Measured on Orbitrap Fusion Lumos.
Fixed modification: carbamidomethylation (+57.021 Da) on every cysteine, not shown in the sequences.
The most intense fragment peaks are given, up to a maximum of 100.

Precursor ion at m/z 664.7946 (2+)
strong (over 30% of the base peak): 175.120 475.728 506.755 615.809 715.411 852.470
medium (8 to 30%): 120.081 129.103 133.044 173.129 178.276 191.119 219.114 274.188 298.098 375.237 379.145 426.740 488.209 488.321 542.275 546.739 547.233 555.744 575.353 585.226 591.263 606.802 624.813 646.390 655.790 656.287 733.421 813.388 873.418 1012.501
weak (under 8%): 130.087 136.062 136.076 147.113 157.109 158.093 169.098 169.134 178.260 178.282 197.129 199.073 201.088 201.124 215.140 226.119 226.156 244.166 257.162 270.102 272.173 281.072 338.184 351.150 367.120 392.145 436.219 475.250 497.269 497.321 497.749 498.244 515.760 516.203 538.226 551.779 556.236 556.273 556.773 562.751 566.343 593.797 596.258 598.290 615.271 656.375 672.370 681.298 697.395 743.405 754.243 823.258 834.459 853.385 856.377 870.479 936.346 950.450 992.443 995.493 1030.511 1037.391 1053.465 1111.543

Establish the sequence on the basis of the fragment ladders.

Precursor neutral mass is 1327.575 Da (m/z 664.7946, charge state 2+).

y series read C-terminus first; origin at water plus a proton (19.018):
y1 175.120: +156.102 = R
y2 274.188: +99.068 = V
y3 375.237: +101.049 = T
y4 488.321: +113.084 = L/I
y5 575.353: +87.032 = S
y6 646.390: +71.037 = A
y7 813.388: +166.998 = S(+79.97)
y8 950.450: +137.062 = H
Intact peptide (MH+) less the final y ion: 378.13 = unidentified residues

The b ladder begins at 1.007 (a proton) and is read from the N-terminus:
b2 219.114: +218.107 = maybe A + F; order not shown
b3 379.145: +160.031 = C(+57.02)
b4 516.203: +137.058 = H
b(n) 754.243: +238.040 = unidentified residues

The steps fix [gap 218.107]CHS[+79.9663]ASLTVR, where a mass stands for residues that they leave open. Leu and Ile weigh the same, so both are written L.

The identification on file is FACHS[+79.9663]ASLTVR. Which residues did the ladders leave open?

Gap 218.107 -> FA (218.106)
The whole peptide comes to 1327.574 Da, against 1327.575 measured.

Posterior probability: 99%
Fragment ions: immonium F at 120.08; immonium C(cam) at 133.04; y1-H2O+ at 157.11; y1-NH3+ at 158.09; internal SL-CO at 173.13; y1+ at 175.12; a2+ at 191.12; internal LT-H2O at 197.13; internal SL at 201.12; internal LT at 215.14; b2+ at 219.11; y2-NH3+ at 257.16; internal CH-CO at 270.10; y2+ at 274.19; internal CH at 298.10; a3+ at 351.15; y3+ at 375.24; b3+ at 379.15; y8-H3PO4++ at 426.74; y8++ at 475.73; a4+ at 488.21; y4+ at 488.32; y9-H3PO4++ at 506.76; b4+ at 516.20; y10-H3PO4++ at 542.28; y9-H2O++ at 546.74; y9-NH3++ at 547.23; y9++ at 555.74; y9++ iso1 at 556.24; y5+ at 575.35; b5-H3PO4+ at 585.23; y10++ at 591.26; p-H3PO4++ at 615.81; y6+ at 646.39; p-H2O++ at 655.79; p-NH3++ at 656.29; y7-H3PO4+ at 715.41; b6+ at 754.24; y7+ at 813.39; b7-H2O+ at 823.26; y8-H3PO4+ at 852.47; b8-H3PO4+ at 856.38; b8-H2O+ at 936.35; y8+ at 950.45; y9-H3PO4+ at 1012.50; b9-H2O+ at 1037.39